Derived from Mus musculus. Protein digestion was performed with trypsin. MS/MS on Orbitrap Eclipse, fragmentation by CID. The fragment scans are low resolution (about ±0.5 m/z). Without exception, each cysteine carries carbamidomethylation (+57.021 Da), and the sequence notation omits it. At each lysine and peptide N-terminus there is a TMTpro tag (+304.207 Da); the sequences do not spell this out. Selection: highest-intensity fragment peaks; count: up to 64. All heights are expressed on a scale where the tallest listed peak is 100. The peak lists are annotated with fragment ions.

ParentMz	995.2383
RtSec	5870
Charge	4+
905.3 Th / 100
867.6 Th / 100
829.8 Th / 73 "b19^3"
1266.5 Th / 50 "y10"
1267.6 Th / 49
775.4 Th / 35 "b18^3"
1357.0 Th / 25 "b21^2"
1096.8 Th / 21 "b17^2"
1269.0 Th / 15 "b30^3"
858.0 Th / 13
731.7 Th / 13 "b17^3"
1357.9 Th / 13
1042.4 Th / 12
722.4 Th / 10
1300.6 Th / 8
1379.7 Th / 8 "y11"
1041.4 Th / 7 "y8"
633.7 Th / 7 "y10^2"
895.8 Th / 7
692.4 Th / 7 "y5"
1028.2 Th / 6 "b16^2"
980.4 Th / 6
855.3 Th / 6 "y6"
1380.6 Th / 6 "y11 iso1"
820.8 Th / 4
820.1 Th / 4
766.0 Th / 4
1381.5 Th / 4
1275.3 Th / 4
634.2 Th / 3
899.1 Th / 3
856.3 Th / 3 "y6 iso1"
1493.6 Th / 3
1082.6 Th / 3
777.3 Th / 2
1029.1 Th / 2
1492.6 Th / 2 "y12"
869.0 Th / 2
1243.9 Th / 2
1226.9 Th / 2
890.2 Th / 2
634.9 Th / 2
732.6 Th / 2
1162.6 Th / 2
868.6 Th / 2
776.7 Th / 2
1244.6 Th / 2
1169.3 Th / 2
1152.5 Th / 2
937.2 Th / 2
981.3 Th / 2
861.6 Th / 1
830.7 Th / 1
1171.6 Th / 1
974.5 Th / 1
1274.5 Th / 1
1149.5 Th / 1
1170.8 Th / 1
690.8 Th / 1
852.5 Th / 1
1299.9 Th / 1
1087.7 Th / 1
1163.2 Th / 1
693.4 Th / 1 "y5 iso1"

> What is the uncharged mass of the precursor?
By the relation M = (m/z − 1.00728) × 4, M is 3976.924 Da.

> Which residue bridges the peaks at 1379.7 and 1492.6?
The distance between the peaks is 112.9, which fits the residue mass of leucine or isoleucine (L/I), 113.1.

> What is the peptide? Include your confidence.
VEGGTWAVYERPNFSGHMYILPQGEYPEYQR
Confidence in the match: 99%

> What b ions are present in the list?
b16, b17, b18, b19, b21 and b30.